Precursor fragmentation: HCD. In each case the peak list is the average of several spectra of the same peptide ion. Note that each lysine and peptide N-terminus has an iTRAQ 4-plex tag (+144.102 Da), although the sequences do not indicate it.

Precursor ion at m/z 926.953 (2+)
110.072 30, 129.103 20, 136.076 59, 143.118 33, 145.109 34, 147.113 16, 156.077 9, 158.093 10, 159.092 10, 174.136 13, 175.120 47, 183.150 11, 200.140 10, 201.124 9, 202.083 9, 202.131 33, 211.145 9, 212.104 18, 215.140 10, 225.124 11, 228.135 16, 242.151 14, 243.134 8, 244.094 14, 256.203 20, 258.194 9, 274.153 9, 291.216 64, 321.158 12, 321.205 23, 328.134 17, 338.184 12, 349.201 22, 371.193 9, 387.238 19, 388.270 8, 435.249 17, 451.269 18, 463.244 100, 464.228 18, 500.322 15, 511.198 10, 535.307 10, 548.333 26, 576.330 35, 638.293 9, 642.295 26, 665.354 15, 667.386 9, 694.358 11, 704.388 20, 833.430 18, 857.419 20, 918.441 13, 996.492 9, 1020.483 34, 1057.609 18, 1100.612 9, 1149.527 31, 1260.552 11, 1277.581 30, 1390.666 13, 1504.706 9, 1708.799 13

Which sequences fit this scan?
1. GFNLQEYYNEIYR - 0.99

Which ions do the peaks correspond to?
175.120 -> y1, 338.184 -> y2, 451.269 -> y3, 694.358 -> y5, 857.419 -> y6, 1020.483 -> y7, 1149.527 -> y8, 1277.581 -> y9, 1390.666 -> y10, 1504.706 -> y11, 202.131 -> b1, 349.201 -> b2, 463.244 -> b3, 576.330 -> b4, 704.388 -> b5, 833.430 -> b6, 996.492 -> b7, 158.093 -> y1-NH3, 321.158 -> y2-NH3, 1260.552 -> y9-NH3, 174.136 -> a1, 321.205 -> a2, 435.249 -> a3, 548.333 -> a4, 918.441 -> p-NH3++, 200.140 -> int NL-CO, 215.140 -> int EI-CO, 225.124 -> int EI-H2O, 228.135 -> int NL, 242.151 -> int LQ, 243.134 -> int EI, 244.094 -> int NE, 371.193 -> int LQE, 136.076 -> imm. Y, 145.109 -> intact tag

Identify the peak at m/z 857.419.
Assignment for m/z 857.419: y6, i.e. the last 6 residues (YNEIYR), charge 1+.

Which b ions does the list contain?
b1, b2, b3, b4, b5, b6 and b7.

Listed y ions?
y1, y2, y3, y5, y6, y7, y8, y9, y10 and y11.